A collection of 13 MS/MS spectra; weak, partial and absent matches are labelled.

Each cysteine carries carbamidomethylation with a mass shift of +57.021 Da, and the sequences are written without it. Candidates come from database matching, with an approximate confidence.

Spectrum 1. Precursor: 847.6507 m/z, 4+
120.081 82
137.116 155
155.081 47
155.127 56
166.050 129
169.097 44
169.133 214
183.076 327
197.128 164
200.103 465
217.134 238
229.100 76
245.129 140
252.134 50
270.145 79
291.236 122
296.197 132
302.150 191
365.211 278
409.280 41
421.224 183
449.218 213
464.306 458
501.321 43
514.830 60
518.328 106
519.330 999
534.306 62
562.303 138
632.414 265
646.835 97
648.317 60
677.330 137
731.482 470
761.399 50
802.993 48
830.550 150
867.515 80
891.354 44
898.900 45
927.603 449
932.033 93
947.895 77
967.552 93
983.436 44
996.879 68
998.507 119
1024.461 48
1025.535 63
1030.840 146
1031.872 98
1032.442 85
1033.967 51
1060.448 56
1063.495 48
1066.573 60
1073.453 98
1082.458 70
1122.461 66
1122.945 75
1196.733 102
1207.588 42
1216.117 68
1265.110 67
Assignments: imm(F) (120.08); y1-H2O (137.12); y1 (155.13); int. PA (169.10); int. PV-CO (169.13); b2-NH3 (183.08); int. PV (197.13); b2 (200.10); int. PF-CO (217.13); int. PM (229.10); int. PF (245.13); int. PAT-H2O (252.13); int. PAT (270.15); y2 (291.24); int. PVV (296.20); int. PFG (302.15); int. PMK(+8) (365.21); int. PVVI (409.28); int. PFGF (449.22); y8(2+) (464.31); y4-H2O (501.32); y9(2+) (514.83); y4 (519.33); int. PFGFI (562.30); y5 (632.41); b6 (648.32); int. PFGFID (677.33); y6 (731.48); b7 (761.40); y14(2+) (802.99); y7 (830.55); y15(2+) (867.52); y8 (927.60); y16(2+) (932.03); y17(2+) (967.55); y27(3+) (1063.50); y11 (1196.73); y21-H3PO4(2+) (1207.59); y22-H3PO4(2+) (1265.11)
Peptide call: AQPFGFIDS(ph)DT(ph)DAEEER(+10)IPATPVVIPMK(+8)K(+8)
ID confidence: high
Modifications: phosphorylation on S9, phosphorylation on T11, a heavy SILAC label on R17, a heavy SILAC label on K28 and a heavy SILAC label on K29; Precursor mass error: -0.6 ppm; From protein: Mediator of DNA damage checkpoint protein 1 (MDC1, Q14676)

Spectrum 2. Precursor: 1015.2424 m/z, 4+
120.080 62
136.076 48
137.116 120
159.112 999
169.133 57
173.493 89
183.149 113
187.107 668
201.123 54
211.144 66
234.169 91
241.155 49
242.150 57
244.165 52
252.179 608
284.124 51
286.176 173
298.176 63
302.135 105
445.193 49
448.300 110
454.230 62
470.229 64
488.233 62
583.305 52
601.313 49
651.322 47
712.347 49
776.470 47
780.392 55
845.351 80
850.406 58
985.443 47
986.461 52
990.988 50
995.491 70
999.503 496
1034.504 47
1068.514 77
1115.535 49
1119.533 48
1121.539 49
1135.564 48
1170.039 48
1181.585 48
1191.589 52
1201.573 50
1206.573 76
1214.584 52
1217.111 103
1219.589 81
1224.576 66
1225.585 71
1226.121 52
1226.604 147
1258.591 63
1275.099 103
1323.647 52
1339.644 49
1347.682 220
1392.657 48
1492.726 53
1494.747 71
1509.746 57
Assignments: -
Peptide call: no peptide assigned

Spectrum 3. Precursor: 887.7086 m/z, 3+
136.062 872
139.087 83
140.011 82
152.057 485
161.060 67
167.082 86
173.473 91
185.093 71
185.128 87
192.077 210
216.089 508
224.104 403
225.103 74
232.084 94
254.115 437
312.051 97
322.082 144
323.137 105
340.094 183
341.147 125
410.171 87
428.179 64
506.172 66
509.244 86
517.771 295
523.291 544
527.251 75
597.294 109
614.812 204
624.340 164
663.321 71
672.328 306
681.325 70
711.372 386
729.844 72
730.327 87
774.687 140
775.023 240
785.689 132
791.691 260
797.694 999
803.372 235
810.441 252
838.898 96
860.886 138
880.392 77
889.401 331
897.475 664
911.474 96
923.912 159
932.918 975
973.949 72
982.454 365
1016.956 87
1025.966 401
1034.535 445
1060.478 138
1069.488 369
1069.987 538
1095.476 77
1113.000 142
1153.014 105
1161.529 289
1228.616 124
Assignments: int. PS-H2O (167.08); int. PS (185.09); y1 (185.13); int. HS (225.10); b3-H2O (322.08); b3 (340.09); b5-H2O (506.17); y10(2+) (517.77); y5 (523.29); y12(2+) (614.81); y6 (624.34); y13-H2O(2+) (663.32); y13(2+) (672.33); y7 (711.37); y14(2+) (729.84); y23(3+) (774.69); y23(3+) iso1 (775.02); y15(2+) (803.37); y8 (810.44); y16(2+) (860.89); y17-H2O(2+) (880.39); y17(2+) (889.40); y9 (897.48); y18-H2O(2+) (923.91); y18(2+) (932.92); y19(2+) (982.45); y20-H2O(2+) (1016.96); y20(2+) (1025.97); y10 (1034.54); y21-H2O(2+) (1060.48); y21(2+) (1069.49); y21(2+) iso1 (1069.99); y22(2+) (1113.00); y23-NH3(2+) (1153.01); y23(2+) (1161.53); y12 (1228.62)
Peptide call: ATS(ph)PSSSVSGDFDDGHHSVSTPGPSR(+10)
ID confidence: fairly high
Next best: AT(ph)SPSSSVSGDFDDGHHSVSTPGPSR(+10), very low
The doubt is over which residue is modified.
Modifications: phosphorylation on S3 and a heavy SILAC label on R26; Precursor mass error: +0.9 ppm; From protein: Protein polybromo-1 (PBRM1, Q86U86)

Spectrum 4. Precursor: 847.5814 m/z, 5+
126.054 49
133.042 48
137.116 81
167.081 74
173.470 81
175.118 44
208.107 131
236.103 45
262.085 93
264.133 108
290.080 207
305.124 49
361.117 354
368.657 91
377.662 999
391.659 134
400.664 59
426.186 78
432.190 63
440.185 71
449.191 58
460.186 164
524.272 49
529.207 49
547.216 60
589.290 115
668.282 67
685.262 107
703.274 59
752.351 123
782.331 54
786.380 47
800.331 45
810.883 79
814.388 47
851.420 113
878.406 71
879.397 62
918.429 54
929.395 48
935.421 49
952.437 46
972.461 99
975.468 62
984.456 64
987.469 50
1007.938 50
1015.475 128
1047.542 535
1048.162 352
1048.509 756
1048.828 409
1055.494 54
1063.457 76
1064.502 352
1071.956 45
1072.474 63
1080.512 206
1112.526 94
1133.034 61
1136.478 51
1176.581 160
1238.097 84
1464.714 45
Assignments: a1 (133.04); y1 (175.12); a2 (262.09); b2 (290.08); b3 (361.12); a4 (432.19); b4 (460.19); y8(2+) (524.27); b5-H2O (529.21); b5 (547.22); y4 (589.29); int. PPCAQN (668.28); b7-H3PO4 (703.27); y5 (752.35); y6 (851.42); y16(2+) (972.46); y8 (1047.54); y27(3+) (1048.16); y27(3+) iso1 (1048.51); y27(3+) iso2 (1048.83); y18-H2O(2+) (1055.49); y18(2+) (1064.50); y28(3+) (1080.51); y19(2+) (1133.03); y9 (1176.58); y21(2+) (1238.10); y11 (1464.71)
Peptide call: CEAVSSS(ph)PPPPPCAQNPLHPSPSHSACKEPVVYPWMR
ID confidence: medium
Next best: CEAVSS(ph)SPPPPPCAQNPLHPSPSHSACKEPVVYPWMR, very low
The doubt is over which residue is modified.
From protein: Homeobox protein Hox-B4 (HOXB4, P17483)

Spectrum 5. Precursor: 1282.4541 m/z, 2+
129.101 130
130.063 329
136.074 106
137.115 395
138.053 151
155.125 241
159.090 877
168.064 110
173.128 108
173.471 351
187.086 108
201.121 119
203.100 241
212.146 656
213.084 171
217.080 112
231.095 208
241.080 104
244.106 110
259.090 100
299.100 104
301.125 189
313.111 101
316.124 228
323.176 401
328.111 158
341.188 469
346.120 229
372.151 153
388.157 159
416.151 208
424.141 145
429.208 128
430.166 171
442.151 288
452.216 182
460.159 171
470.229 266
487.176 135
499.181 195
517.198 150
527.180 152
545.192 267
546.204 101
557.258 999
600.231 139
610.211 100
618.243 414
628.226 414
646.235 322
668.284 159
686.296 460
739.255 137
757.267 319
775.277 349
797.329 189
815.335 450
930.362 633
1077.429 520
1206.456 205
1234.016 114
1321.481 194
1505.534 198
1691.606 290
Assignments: y1-H2O (137.12); y1 (155.13); imm(W) (159.09); a2 (203.10); y2 (212.15); b2-H2O (213.08); int. ES (217.08); b2 (231.10); int. EE-H2O (241.08); int. GW (244.11); int. EE (259.09); int. GGW (301.13); int. WE (316.12); y3-H2O (323.18); b3-H2O (328.11); y3 (341.19); b3 (346.12); int. DGGW (416.15); int. GGWE (430.17); b5-H2O (442.15); y4-H2O (452.22); b5 (460.16); y4 (470.23); y5 (557.26); a6 (618.24); b6-H2O (628.23); b6 (646.24); y6-H2O (668.28); y6 (686.30); b7-H2O (757.27); b7 (775.28); y7-H2O (797.33); y7 (815.34); y8 (930.36); y9 (1077.43); y10 (1206.46); y11 (1321.48); y13-H3PO4 (1505.53); y14-H3PO4 (1691.61)
Peptide call: TEDGGWEWS(ph)DDEFDEESEEGK(+8)
ID confidence: high
Modifications: phosphorylation on S9 and a heavy SILAC label on K21; Precursor mass error: -0.6 ppm; From protein: Serine/threonine-protein kinase OSR1 (OXSR1, O95747)

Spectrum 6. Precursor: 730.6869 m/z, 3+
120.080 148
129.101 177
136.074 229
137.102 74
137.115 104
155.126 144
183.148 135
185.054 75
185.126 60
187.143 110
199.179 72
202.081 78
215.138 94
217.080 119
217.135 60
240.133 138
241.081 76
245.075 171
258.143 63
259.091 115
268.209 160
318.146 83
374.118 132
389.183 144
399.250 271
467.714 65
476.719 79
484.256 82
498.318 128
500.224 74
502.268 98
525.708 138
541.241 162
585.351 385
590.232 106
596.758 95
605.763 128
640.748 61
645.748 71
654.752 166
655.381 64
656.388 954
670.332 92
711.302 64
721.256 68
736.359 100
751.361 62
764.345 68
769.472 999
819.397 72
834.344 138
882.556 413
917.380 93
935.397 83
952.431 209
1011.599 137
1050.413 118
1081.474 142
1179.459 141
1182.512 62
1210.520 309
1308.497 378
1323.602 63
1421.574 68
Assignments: y1-H2O (137.12); y1 (155.13); b2-NH3 (185.05); int. LA (185.13); int. LT-CO (187.14); b2 (202.08); int. LT (215.14); int. TD (217.08); int. ASV-H2O (240.13); int. EE-H2O (241.08); int. DE (245.08); int. ASV (258.14); int. EE (259.09); y2 (268.21); int. SVM (318.15); int. DEE (374.12); int. ASVM (389.18); y3 (399.25); b9-H3PO4(2+) (476.72); y4 (498.32); b9(2+) (525.71); b10-H3PO4(2+) (541.24); y5 (585.35); b10(2+) (590.23); b11-H3PO4(2+) (605.76); b11-H2O(2+) (645.75); b11(2+) (654.75); y6 (656.39); b12(2+) (711.30); b6 (721.26); b7-H3PO4 (736.36); y7 (769.47); b7 (834.34); y8 (882.56); b8-H2O (917.38); b8 (935.40); b9-H3PO4 (952.43); y9 (1011.60); b9 (1050.41); b10-H3PO4 (1081.47); b10 (1179.46); b11-H3PO4 (1210.52); b11 (1308.50); b12-H3PO4 (1323.60); b12 (1421.57)
Peptide call: SNS(ph)GR(+10)ELTDEEILASVMIK(+8)
ID confidence: fairly high
Next best: S(ph)NSGR(+10)ELTDEEILASVMIK(+8), very low
The doubt is over which residue is modified.
Modifications: phosphorylation on S3, a heavy SILAC label on R5 and a heavy SILAC label on K19; Precursor mass error: -0.8 ppm; From protein: WD repeat-containing protein 44 (WDR44, Q5JSH3)

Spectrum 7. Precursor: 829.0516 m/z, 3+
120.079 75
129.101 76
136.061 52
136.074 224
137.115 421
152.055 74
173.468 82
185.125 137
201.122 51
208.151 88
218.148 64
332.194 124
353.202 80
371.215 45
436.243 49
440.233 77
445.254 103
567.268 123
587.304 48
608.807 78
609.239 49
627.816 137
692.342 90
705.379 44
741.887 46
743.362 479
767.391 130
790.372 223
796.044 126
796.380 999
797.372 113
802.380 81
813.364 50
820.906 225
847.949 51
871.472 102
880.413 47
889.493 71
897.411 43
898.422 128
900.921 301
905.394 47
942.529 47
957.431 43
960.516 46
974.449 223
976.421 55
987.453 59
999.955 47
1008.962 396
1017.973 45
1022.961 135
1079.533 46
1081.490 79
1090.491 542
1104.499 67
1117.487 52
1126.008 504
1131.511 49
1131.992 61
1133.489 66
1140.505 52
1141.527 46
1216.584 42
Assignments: imm(F) (120.08); imm(Y) (136.07); y1 (185.13); int. TV (201.12); b2 (208.15); b3-H2O (353.20); b3 (371.22); y7-H2O(2+) (436.24); b4-H3PO4 (440.23); y7(2+) (445.25); b10-H3PO4(2+) (567.27); b5-H3PO4 (587.30); y10(2+) (627.82); y11(2+) (692.34); int. PEVVNR(+10) (705.38); y12(2+) (741.89); precursor-H3PO4(3+) (796.38); y14(2+) (820.91); y7-H2O (871.47); y7 (889.49); y15(2+) (900.92); b8-H3PO4 (905.39); y8-H2O (942.53); y8 (960.52); y16(2+) (974.45); y17-H3PO4(2+) (1008.96); y18-H3PO4(2+) (1090.49); y19-H3PO4(2+) (1126.01); b10-H3PO4 (1133.49)
Peptide call: K(+8)AYS(ph)FCGTVEYMAPEVVNR(+10)R(+10)
ID confidence: high
Modifications: a heavy SILAC label on K1, phosphorylation on S4, a heavy SILAC label on R19 and a heavy SILAC label on R20; Precursor mass error: +0.2 ppm

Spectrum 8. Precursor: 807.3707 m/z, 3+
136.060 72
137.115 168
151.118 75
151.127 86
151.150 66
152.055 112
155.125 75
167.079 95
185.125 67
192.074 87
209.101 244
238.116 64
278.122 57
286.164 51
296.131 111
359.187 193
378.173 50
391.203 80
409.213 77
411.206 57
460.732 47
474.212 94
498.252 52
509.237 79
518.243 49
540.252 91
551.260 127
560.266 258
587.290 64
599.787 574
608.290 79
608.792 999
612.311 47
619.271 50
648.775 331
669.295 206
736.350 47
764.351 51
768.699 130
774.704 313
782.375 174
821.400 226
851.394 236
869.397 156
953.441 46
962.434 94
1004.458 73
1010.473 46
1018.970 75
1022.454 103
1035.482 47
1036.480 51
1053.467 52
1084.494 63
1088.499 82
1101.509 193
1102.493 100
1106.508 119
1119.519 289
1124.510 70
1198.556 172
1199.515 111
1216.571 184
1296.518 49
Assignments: y1 (185.13); b2 (209.10); b3-H2O (278.12); b3 (296.13); y3 (359.19); b4-H2O (391.20); b4 (409.21); y7(2+) (411.21); y4 (474.21); b10-H2O(2+) (518.24); b5 (540.25); y11-H3PO4(2+) (551.26); y5 (587.29); y12-H3PO4(2+) (599.79); y12(2+) (648.78); b6 (669.30); precursor-H3PO4(3+) (774.70); b7 (782.38); y7 (821.40); b8-H2O (851.39); b8 (869.40); y10-H3PO4 (1004.46); b20-H2O(2+) (1022.45); b10-H2O (1035.48); b10-H2O iso1 (1036.48); y11-H3PO4 (1101.51); b11 (1124.51); y12-H3PO4 (1198.56)
Peptide call: AHSLMELSPSAPPGGS(ph)PHLDSSR(+10)
ID confidence: low
Next best: AHSLMELS(ph)PSAPPGGSPHLDSSR(+10), very low
The doubt is over which residue is modified.
From protein: Stromal interaction molecule 1 (STIM1, Q13586)

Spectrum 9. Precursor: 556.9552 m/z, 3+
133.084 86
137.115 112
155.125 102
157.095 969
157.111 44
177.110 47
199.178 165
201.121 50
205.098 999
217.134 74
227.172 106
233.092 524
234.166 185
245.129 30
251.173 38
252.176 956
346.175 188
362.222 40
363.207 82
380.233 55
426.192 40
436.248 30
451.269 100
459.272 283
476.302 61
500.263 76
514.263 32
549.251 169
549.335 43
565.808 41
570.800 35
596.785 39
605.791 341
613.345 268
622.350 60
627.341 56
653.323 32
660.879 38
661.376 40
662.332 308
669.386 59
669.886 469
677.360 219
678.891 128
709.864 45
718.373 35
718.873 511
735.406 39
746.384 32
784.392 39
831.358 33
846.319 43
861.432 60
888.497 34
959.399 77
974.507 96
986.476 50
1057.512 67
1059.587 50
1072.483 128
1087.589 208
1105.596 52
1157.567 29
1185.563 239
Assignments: y1-H2O (137.12); y1 (155.13); int. LL-CO (199.18); int. LS (201.12); a2 (205.10); int. ML-CO (217.13); int. LL (227.17); b2 (233.09); y2-H2O (234.17); int. ML (245.13); y2 (252.18); b3 (346.18); y3-H2O (362.22); y3-NH3 (363.21); y3 (380.23); int. PEAQ (426.19); y4 (451.27); y9-H3PO4(2+) (500.26); y9(2+) (549.25); y10-H2O(2+) (596.79); y10(2+) (605.79); y11-H3PO4(2+) (613.35); y11-H2O(2+) (653.32); y11(2+) (662.33); y12-H3PO4(2+) (669.89); y6 (677.36); y12-H2O(2+) (709.86); y12(2+) (718.87); y13-H3PO4(2+) (735.41); y7-H3PO4 (746.38); y13(2+) (784.39)
Peptide call: TMLLLSR(+10)S(ph)PEAQPK(+8)
ID confidence: medium
Next best: TMLLLS(ph)R(+10)SPEAQPK(+8), very low
The doubt is over which residue is modified.
From protein: Double-stranded RNA-specific adenosine deaminase (ADAR, P55265)

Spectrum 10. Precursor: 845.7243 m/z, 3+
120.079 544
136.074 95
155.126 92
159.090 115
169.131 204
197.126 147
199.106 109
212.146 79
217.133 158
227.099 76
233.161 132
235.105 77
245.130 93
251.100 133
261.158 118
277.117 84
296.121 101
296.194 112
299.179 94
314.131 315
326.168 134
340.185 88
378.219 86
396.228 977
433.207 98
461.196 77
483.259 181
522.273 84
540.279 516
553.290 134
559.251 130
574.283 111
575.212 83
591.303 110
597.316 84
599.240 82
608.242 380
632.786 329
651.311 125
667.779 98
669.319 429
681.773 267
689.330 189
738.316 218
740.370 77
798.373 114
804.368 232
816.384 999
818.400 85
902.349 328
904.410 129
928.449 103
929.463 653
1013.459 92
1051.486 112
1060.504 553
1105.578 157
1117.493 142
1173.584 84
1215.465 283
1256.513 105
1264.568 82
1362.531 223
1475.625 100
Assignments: imm(F) (120.08); y1 (155.13); int. PT (199.11); y2 (212.15); int. LM-CO (217.13); int. EP (227.10); int. FL-CO (233.16); int. LM (245.13); int. FL (261.16); int. FE (277.12); int. PTD-H2O (296.12); y3 (299.18); int. PTD (314.13); y4-H2O (378.22); y4 (396.23); int. PTDF (461.20); y5 (483.26); y6-H2O (522.27); y6 (540.28); b11-H3PO4(2+) (559.25); b6-H3PO4 (574.28); b5 (575.21); int. PR(+10)PTE (591.30); b11-H2O(2+) (599.24); b11(2+) (608.24); b12-H3PO4(2+) (632.79); y7-H2O (651.31); y7 (669.32); b12(2+) (681.77); b13-H3PO4(2+) (689.33); b13(2+) (738.32); y8-H2O (798.37); b8-H3PO4 (804.37); y8 (816.38); b8 (902.35); y9 (929.46); y10 (1060.50); b11-H3PO4 (1117.49); y11 (1173.58); b11 (1215.47); b12-H3PO4 (1264.57); b12 (1362.53); b13 (1475.63)
Peptide call: SGS(ph)PR(+10)PTEPTDFLMLFEGSPSGK(+8)
ID confidence: medium
Next best: S(ph)GSPR(+10)PTEPTDFLMLFEGSPSGK(+8), very low
The doubt is over which residue is modified.
From protein: Centrosomal protein of 131 kDa (CEP131, Q9UPN4)

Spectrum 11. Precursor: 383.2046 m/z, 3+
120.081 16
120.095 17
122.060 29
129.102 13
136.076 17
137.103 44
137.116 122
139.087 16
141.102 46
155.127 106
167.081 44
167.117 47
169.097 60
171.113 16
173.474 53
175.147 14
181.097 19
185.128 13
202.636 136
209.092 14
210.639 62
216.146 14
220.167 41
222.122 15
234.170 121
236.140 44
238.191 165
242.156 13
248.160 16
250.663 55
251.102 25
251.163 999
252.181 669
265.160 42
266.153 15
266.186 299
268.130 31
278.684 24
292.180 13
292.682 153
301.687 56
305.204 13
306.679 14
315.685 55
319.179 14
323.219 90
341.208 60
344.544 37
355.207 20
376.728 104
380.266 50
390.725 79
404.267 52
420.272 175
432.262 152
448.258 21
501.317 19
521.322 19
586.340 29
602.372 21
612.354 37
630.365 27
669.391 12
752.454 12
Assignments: y1-H2O (137.12); y1 (155.13); y4(2+) (210.64); y2-H2O (234.17); a2 (238.19); y2 (252.18); b5-H3PO4(2+) (265.16); int. PAP (266.15); b2 (266.19); y3-H2O (305.20); b6-H3PO4(2+) (315.69); y3 (323.22); y4 (420.27); b4-H3PO4 (432.26); b9-H3PO4(2+) (448.26); y5 (521.32); b6-H3PO4 (630.37)
Peptide call: R(+10)VPS(ph)PTPAPK(+8)
ID confidence: fairly high
Modifications: a heavy SILAC label on R1, phosphorylation on S4 and a heavy SILAC label on K10; Precursor mass error: +0.2 ppm; From protein: Serine/arginine repetitive matrix protein 2 (SRRM2, Q9UQ35)

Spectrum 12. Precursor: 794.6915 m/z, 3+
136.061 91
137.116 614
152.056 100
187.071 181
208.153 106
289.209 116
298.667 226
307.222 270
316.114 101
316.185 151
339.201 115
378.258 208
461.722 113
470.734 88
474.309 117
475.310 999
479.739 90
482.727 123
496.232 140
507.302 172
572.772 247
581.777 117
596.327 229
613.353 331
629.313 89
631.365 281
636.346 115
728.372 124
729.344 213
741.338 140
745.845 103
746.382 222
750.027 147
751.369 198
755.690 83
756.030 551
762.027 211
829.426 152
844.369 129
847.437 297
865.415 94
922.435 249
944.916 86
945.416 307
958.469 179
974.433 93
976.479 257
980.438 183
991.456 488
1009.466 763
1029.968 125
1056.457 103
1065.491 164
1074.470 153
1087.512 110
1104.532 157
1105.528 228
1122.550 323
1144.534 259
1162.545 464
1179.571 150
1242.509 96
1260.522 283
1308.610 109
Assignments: y1-H2O (137.12); int. GE (187.07); b2 (208.15); b3-H2O (289.21); b3 (307.22); int. GEE (316.11); y6-H3PO4(2+) (316.19); b4 (378.26); b9(2+) (461.72); y4 (475.31); b10-H2O(2+) (496.23); b5 (507.30); b12-NH3(2+) (581.78); y6-H3PO4 (631.37); b6 (636.35); y6 (729.34); b7 (751.37); precursor-H3PO4(3+) (762.03); y7 (844.37); b8 (865.42); b9 (922.44); y8 (945.42); y9-H3PO4 (976.48); b10-H2O (991.46); b10 (1009.47); y9-H2O (1056.46); b21-H3PO4(2+) (1065.49); b11-H2O (1104.53); b11-NH3 (1105.53); b11 (1122.55); b12-NH3 (1162.55); b12 (1179.57); y11-H2O (1242.51); y11 (1260.52); b13 (1308.61)
Peptide call: K(+8)AVAEEDNGSIGEETDSS(ph)PGR(+10)K(+8)
ID confidence: fairly high
Next best: K(+8)AVAEEDNGSIGEETDS(ph)SPGR(+10)K(+8), very low
The doubt is over which residue is modified.
Modifications: a heavy SILAC label on K1, phosphorylation on S18, a heavy SILAC label on R21 and a heavy SILAC label on K22; Precursor mass error: -2.8 ppm; From protein: Stromal interaction molecule 1 (STIM1, Q13586)

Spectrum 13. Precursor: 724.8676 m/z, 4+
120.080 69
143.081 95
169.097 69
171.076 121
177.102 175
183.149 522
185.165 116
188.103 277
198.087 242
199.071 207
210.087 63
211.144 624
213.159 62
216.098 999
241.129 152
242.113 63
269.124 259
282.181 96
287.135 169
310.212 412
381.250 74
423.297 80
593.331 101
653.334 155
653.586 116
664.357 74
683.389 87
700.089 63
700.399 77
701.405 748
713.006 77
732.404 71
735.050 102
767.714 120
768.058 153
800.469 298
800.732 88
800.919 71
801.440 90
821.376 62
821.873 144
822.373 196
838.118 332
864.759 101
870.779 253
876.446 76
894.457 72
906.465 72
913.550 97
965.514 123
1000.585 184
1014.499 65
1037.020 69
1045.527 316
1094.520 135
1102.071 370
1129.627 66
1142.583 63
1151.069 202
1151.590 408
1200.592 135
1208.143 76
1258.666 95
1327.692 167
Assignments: int. AP (169.10); int. PL-CO (183.15); int. LV-CO (185.17); a2 (188.10); b2-H2O (198.09); b2-NH3 (199.07); int. PL (211.14); int. LV (213.16); b2 (216.10); b3-H2O (269.12); int. APL (282.18); b3 (287.14); int. PLV (310.21); int. APLV (381.25); int. PLVI (423.30); y22(4+) (653.33); y22(4+) iso1 (653.59); y12-H3PO4(2+) (664.36); y6-H2O (683.39); y6 (701.41); y13-H3PO4(2+) (732.40); y19(3+) (767.71); y19(3+) iso1 (768.06); y7 (800.47); y20(3+) (800.73); y22(3+) (870.78); y23(3+) (894.46); y15(2+) (906.47); y8 (913.55); y17-H3PO4(2+) (965.51); y9 (1000.59); y17(2+) (1014.50); y18-H3PO4(2+) (1045.53); y18(2+) (1094.52); y19-H3PO4(2+) (1102.07); y10 (1129.63); y19(2+) (1151.07); y20-H3PO4(2+) (1151.59); y20(2+) (1200.59); y21-H3PO4(2+) (1208.14); y11 (1258.67); y12-H3PO4 (1327.69)
Peptide call: NTAPLVICSELHK(+8)S(ph)EESIVPR(+10)PEGK(+8)
ID confidence: high
Modifications: a heavy SILAC label on K13, phosphorylation on S14, a heavy SILAC label on R21 and a heavy SILAC label on K25; Precursor mass error: +0.0 ppm; From protein: Erythroid membrane-associated protein (ERMAP, Q96PL5)

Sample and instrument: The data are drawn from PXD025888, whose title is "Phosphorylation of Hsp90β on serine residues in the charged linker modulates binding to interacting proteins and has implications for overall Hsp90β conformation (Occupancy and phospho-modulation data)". Species sampled: Homo sapiens. The instrument was Orbitrap Fusion.